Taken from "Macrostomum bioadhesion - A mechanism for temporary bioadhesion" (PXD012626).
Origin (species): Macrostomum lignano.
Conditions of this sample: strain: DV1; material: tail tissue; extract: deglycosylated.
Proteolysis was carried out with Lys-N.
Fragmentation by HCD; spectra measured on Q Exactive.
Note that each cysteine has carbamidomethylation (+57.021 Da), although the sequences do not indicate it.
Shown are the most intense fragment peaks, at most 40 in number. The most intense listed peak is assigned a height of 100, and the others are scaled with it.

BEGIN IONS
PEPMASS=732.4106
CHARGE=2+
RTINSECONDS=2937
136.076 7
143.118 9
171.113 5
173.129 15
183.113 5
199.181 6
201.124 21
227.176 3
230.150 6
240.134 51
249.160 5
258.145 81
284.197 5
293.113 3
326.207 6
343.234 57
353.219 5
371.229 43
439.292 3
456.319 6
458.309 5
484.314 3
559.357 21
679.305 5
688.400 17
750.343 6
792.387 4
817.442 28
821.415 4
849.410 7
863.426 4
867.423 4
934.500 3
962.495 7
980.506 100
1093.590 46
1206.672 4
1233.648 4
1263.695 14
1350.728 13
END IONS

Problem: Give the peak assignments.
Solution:
y4: 458.309
y5: 559.357
y6: 688.400
y7: 817.442
y8: 980.506
y9: 1093.590
y10: 1206.672
y11: 1263.695
y12: 1350.728
b2: 201.124
b3: 258.145
b4: 371.229
b5: 484.314
b11: 1233.648
y3-H2O: 284.197
y8-H2O: 962.495
b2-H2O: 183.113
b3-H2O: 240.134
b4-H2O: 353.219
a2: 173.129
a3: 230.150
a4: 343.234
a5: 456.319
int(GL-CO): 143.118
int(GL): 171.113
int(LI-CO): 199.181
int(LI): 227.176
int(YE): 293.113
imm Y: 136.076

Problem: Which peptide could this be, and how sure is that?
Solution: ISGLIYEETRAVL (prob. 0.99)